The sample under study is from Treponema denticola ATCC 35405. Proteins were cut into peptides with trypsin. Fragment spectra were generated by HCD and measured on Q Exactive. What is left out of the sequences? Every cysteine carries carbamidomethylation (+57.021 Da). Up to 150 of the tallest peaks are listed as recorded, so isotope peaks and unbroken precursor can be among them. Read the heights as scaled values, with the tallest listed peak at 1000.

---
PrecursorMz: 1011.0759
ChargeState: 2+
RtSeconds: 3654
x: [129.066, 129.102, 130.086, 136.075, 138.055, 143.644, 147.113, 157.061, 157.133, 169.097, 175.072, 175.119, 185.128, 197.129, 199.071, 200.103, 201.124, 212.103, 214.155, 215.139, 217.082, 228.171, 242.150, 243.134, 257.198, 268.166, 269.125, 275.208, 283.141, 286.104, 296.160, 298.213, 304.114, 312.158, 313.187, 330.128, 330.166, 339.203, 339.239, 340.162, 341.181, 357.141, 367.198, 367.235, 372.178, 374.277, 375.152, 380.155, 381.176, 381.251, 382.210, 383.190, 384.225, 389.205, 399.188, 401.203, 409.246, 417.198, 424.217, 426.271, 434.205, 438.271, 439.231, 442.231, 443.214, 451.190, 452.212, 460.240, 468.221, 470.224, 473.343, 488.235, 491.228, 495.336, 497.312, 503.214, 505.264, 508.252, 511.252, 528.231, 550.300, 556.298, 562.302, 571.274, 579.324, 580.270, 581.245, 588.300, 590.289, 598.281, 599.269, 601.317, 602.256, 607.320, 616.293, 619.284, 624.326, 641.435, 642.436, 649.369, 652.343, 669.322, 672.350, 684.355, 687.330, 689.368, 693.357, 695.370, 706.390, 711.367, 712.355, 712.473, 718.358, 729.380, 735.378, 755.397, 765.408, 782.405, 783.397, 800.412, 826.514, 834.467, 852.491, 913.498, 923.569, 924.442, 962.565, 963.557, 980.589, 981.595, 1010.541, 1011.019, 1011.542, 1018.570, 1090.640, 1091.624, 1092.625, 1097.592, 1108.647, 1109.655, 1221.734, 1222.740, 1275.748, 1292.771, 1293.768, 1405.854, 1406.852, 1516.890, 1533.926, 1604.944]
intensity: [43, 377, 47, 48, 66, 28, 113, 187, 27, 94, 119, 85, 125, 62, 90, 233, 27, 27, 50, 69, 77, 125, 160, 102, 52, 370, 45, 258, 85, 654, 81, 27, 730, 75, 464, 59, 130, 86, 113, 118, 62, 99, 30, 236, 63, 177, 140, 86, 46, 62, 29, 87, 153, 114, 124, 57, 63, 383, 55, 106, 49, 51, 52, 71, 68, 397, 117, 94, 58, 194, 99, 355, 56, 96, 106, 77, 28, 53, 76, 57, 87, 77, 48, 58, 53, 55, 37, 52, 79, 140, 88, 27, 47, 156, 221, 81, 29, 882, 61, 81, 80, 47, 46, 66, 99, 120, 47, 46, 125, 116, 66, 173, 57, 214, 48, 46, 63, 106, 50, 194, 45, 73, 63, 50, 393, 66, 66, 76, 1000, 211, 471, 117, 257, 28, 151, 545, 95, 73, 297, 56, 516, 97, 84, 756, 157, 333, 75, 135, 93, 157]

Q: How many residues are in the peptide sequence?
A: Peptide length = 20 residues.

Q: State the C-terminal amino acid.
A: Residue: lysine (K).

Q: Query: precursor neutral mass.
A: 2020.137 Da, which is the difference m/z − 1.00728 multiplied by 2.

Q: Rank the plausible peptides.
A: {"SSEIAQLAIQGPNAPAVVKK": "99%"}

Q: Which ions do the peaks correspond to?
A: 147.113 is y1, 275.208 is y2, 374.277 is y3, 473.343 is y4, 641.435 is y6, 712.473 is y7, 826.514 is y8, 923.569 is y9, 980.589 is y10, 1108.647 is y11, 1221.734 is y12, 1292.771 is y13, 1405.854 is y14, 1533.926 is y15, 1604.944 is y16, 175.072 is b2, 304.114 is b3, 417.198 is b4, 488.235 is b5, 616.293 is b6, 729.380 is b7, 800.412 is b8, 913.498 is b9, 129.102 is y1-H2O, 130.086 is y1-NH3, 257.198 is y2-H2O, 963.557 is y10-NH3, 1091.624 is y11-NH3, 1275.748 is y13-NH3, 1516.890 is y15-NH3, 157.061 is b2-H2O, 286.104 is b3-H2O, 399.188 is b4-H2O, 470.224 is b5-H2O, 598.281 is b6-H2O, 599.269 is b6-NH3, 711.367 is b7-H2O, 712.355 is b7-NH3, 782.405 is b8-H2O, 783.397 is b8-NH3, 389.205 is a4, 460.240 is a5, 588.300 is a6, 157.133 is int IA-CO, 169.097 is int AP, 185.128 is int IA, 199.071 is int SE-H2O, 200.103 is int AQ, 212.103 is int PN, 214.155 is int QL-CO, 215.139 is int EI-CO, 217.082 is int SE, 228.171 is int VK, 242.150 is int QL, 243.134 is int EI, 268.166 is int PAV, 269.125 is int GPN, 283.141 is int QGP, 298.213 is int LAI, 312.158 is int SEI-H2O, 313.187 is int IAQ, 330.166 is int SEI, 339.203 is int APAV, 340.162 is int GPNA, 367.235 is int PAVV, 384.225 is int AQLA, 401.203 is int SEIA, 426.271 is int IAQL, 442.231 is int EIAQ, 550.300 is int PNAPAV, 642.436 is y6 isotope, 981.595 is y10 isotope, 1092.625 is y11-NH3 isotope, 1109.655 is y11 isotope, 1222.740 is y12 isotope, 1293.768 is y13 isotope, 1406.852 is y14 isotope

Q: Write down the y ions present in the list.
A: y1, y2, y3, y4, y6, y7, y8, y9, y10, y11, y12, y13, y14, y15 and y16.

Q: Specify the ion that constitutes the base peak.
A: The signal at m/z 980.589 corresponds to y10, namely the last 10 residues (GPNAPAVVKK), charge 1+.

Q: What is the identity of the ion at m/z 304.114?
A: That's b3 at m/z 304.114, in other words the first 3 residues (SSE), charge 1+.